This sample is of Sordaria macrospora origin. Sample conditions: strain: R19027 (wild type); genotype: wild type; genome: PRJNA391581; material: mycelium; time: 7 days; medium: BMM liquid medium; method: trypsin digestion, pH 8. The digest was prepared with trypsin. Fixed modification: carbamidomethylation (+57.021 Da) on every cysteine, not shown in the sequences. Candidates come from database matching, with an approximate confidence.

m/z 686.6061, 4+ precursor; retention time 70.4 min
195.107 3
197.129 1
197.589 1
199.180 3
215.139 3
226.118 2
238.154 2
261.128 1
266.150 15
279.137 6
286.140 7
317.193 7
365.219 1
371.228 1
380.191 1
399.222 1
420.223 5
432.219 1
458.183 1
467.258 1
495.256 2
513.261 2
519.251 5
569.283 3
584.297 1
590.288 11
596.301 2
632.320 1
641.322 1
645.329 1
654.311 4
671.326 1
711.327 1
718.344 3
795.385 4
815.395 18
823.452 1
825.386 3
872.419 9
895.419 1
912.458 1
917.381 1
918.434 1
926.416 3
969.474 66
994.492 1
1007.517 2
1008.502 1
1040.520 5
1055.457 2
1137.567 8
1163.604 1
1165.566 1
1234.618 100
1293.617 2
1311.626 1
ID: GLDLNSAGPSIGTAGVVPPAPGPQASDAAR - 0.99
Modified residues: none | Monoisotopic mass: 2742.3937 Da | Precursor error: +0.6 ppm | Bonds covered: 15 of 29 | Order not fixed by the main ion series: G1-D3, S6-A7, G8-V17, A28-R30
Fragment ions:
y13: 1234.618
y10: 969.474
y8: 815.395
internal PPA: 266.150
y6: 590.288
y9: 872.419
y12: 1137.567
y3: 317.193
b3: 286.140
y5: 519.251
y11: 1040.520
internal PPAPG: 420.223
b7-NH3: 654.311
y7: 718.344
y12++: 569.283
internal PQ: 226.118
b11-H2O: 1007.517
b5: 513.261
b5-H2O: 495.256
internal VP: 197.129
b7: 671.326
a4: 371.228
b8-NH3: 711.327
b10-NH3: 895.419
b13-H2O: 1165.566
b4: 399.222
internal PGPQ: 380.191
internal VPPA: 365.219
y4: 432.219
b11-NH3: 1008.502